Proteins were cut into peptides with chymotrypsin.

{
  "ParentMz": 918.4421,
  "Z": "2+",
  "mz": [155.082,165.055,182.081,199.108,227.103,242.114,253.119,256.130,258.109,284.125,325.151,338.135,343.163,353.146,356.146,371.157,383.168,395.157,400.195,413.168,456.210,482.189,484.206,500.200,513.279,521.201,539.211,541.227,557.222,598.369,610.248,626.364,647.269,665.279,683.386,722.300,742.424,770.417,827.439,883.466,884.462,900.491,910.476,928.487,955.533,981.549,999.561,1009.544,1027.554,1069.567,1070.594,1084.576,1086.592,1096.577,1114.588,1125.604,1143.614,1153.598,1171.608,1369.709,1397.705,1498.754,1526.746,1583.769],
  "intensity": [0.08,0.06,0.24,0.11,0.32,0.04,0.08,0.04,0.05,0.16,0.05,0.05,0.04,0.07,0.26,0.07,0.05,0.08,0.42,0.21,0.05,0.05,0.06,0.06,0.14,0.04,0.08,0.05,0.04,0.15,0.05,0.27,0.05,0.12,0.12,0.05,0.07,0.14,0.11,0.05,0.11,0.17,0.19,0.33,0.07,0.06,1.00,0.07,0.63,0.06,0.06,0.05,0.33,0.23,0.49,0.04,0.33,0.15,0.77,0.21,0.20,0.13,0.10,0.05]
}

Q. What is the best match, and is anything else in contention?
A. RAGDLLGSGTVSGPEEGAY (confidence 0.99)

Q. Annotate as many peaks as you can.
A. 155.08 int. GP, 182.08 y1, 199.11 int. PE-CO, 227.10 int. PE, 242.11 int. SGP, 253.12 y2, 258.11 int. EGA, 284.13 int. GPE, 338.14 int. PEE-H2O, 356.15 int. PEE, 371.16 int. SGPE, 383.17 b4-NH3, 400.20 b4, 413.17 int. GPEE, 484.21 int. PEEGA, 513.28 b5, 598.37 a6, 626.36 b6, 647.27 y6-H2O, 665.28 y6, 683.39 b7, 722.30 y7, 742.42 a8, 770.42 b8, 827.44 b9, 900.49 a10, 910.48 b10-H2O, 928.49 b10, 999.56 a11, 1009.54 b11-H2O, 1027.55 b11, 1086.59 a12, 1096.58 b12-H2O, 1114.59 b12, 1143.61 a13, 1153.60 b13-H2O, 1171.61 b13, 1369.71 a15, 1397.71 b15, 1498.75 a16, 1526.75 b16, 1583.77 b17

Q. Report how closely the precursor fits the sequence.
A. From the calculated m/z, 918.4421, an error of 0.0 ppm follows.

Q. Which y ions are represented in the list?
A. y1, y2, y6 and y7.